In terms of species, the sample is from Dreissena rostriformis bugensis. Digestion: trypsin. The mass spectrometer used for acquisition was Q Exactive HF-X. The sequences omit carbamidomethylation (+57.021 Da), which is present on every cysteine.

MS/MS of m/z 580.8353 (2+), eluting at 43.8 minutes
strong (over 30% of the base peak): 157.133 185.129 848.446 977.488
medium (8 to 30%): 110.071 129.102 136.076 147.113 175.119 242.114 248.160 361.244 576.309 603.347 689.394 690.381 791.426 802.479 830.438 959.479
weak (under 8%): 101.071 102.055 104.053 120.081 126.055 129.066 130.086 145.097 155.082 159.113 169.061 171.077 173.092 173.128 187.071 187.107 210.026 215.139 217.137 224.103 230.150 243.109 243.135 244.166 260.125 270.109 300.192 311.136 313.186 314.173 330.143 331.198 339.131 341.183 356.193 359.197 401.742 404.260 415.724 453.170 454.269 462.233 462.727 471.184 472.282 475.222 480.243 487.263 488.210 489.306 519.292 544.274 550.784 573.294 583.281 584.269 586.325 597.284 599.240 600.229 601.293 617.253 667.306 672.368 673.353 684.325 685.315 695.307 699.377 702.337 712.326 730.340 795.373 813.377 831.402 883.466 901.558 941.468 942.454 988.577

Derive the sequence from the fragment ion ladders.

The precursor sits at m/z 580.8353 with charge 2+, so the neutral mass is 1159.656 Da.

y series read C-terminus first; origin at water plus a proton (19.018):
y1 175.119: +156.101 = R
y3 404.260: +229.141 = a mass that would fit K + T
y4 519.292: +115.032 = D
y5 576.309: +57.017 = G
y6 689.394: +113.085 = L/I
y7 802.479: +113.085 = L/I
y8 901.558: +99.079 = V
y9 988.577: +87.019 = S
Between the last y ion and the whole peptide (MH+): 172.09 = a mass that would fit A + T

b series | from N-terminus | start H+ (1.007):
b2 173.092: +172.085 = a mass that would fit A + T
b3 260.125: +87.033 = S
b4 359.197: +99.072 = V
b5 472.282: +113.085 = L/I

That gives [gap 172.085]SVLLGD[gap 229.141]R; these steps do not settle the rest. L is written for L/I.

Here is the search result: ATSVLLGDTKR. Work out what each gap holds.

172.085: AT, 172.085 by calculation
229.141: TK, 229.143 by calculation
The peptide's calculated mass is 1159.656 Da.

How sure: 0.99
Ions assigned: 145.097 is a2; 155.082 is b2-H2O; 173.092 is b2; 175.119 is y1; 242.114 is b3-H2O; 260.125 is b3; 331.198 is a4; 341.183 is b4-H2O; 359.197 is b4; 401.742 is y7²⁺; 404.260 is y3; 454.269 is b5-H2O; 472.282 is b5; 519.292 is y4; 576.309 is y5; 672.368 is y6-NH3; 689.394 is y6; 802.479 is y7; 901.558 is y8; 988.577 is y9